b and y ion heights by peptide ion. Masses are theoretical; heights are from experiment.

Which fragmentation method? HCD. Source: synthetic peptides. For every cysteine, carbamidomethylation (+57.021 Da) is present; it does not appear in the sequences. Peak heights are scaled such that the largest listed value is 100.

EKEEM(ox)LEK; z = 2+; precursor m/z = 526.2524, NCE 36
(147.113 | 100) [y1]
(794.360 | 44) [y6]
(258.145 | 37) [b2]
(665.317 | 32) [y5]
(276.155 | 30) [y2]

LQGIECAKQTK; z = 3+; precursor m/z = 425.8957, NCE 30
(517.769 | 100) [y9 2+]
(147.113 | 47) [y1]
(864.424 | 44) [y7]
(242.150 | 29) [b2]
(432.716 | 25) [y7 2+]
(735.382 | 24) [y6]
(248.160 | 16) [y2]
(581.798 | 14) [y10 2+]
(489.258 | 12) [y8 2+]
(376.219 | 10) [y3]
(368.195 | 9) [y6 2+]

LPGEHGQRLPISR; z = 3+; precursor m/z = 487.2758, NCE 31
(673.868 | 100) [y12 2+]
(625.342 | 97) [y11 2+]
(532.310 | 27) [y9 2+]
(463.780 | 11) [y8 2+]
(596.831 | 10) [y10 2+]
(175.119 | 10) [y1]
(472.288 | 7) [y4]
(438.228 | 5) [b8 2+]
(211.144 | 5) [b2]
(585.372 | 2) [y5]
(643.354 | 2) [b12 2+]
(262.151 | 2) [y2]
(543.296 | 2) [b10 2+]
(435.269 | 1) [y7 2+]
(397.208 | 1) [b4]
(371.240 | 1) [y6 2+]
(494.770 | 1) [b9 2+]
(268.166 | 1) [b3]
(236.648 | 1) [y4 2+]

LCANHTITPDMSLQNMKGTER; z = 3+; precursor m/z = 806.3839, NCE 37
(963.468 | 100) [y8]
(835.409 | 88) [y7]
(911.440 | 74) [b8]
(911.445 | 74) [y16 2+]
(462.231 | 69) [y4]
(175.119 | 58) [y1]
(697.309 | 58) [b6]
(721.366 | 50) [y6]
(590.326 | 47) [y5]
(1163.584 | 43) [y10]
(596.261 | 23) [b5]
(810.393 | 22) [b7]
(1123.520 | 21) [b10]
(274.122 | 21) [b2]
(753.856 | 19) [y13 2+]
(1076.552 | 18) [y9]
(562.264 | 17) [b10 2+]
(647.816 | 15) [y11 2+]

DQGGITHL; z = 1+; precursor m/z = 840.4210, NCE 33
(269.161 | 100) [y2]
(370.208 | 67) [y3]
(358.136 | 26) [b4]
(709.326 | 17) [b7]
(597.336 | 15) [y6]
(244.093 | 12) [b2]
(572.267 | 9) [b6]
(725.394 | 7) [y7]
(540.314 | 7) [y5]
(471.220 | 6) [b5]
(301.114 | 6) [b3]
(483.293 | 5) [y4]